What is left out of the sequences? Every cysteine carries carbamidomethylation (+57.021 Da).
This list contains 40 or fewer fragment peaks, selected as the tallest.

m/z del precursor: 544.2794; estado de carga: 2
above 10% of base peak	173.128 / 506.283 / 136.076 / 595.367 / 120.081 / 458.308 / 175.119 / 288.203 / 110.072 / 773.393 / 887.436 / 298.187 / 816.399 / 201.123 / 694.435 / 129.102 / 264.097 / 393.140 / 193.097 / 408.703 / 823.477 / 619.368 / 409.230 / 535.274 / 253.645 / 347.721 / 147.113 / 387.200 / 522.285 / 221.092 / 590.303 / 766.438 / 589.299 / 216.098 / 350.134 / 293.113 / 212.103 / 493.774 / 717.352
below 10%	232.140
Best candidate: TVNPSWDIR [very high, 99%]
Modifications: none
Chemical formula: C48H74N14O15
Monoisotopic mass: 1086.5458 Da
Precursor error: -1.4 ppm
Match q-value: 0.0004
Protein match: Glycosyltransferase, DXD sugar-binding motif (A0A0F7SG65)
Protein positions: 209-217
Observed mass: 1086.544 Da
Identified fragments: 175.119: y1, 288.203: y2, 773.393: y6, 387.200: y6++, 887.436: y7, 201.123: b2, 173.128: a2, 535.274: prec-H2O++
Apparently also in the isolation window: GLHDINQSFLPPHR (3+, m/z 544.29): 409.230: y3, 506.283: y4, 619.368: y5, 766.438: y6

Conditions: Organism: Phaffia rhodozyma. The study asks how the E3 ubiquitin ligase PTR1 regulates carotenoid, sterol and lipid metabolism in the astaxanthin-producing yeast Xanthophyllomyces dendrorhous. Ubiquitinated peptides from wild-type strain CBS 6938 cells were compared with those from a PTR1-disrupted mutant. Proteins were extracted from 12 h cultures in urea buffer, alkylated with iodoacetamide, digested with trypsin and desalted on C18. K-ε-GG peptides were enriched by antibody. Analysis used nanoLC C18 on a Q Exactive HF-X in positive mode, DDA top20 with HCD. The proteins were cleaved with trypsin. Fragmentation: HCD; instrument: Q Exactive HF-X.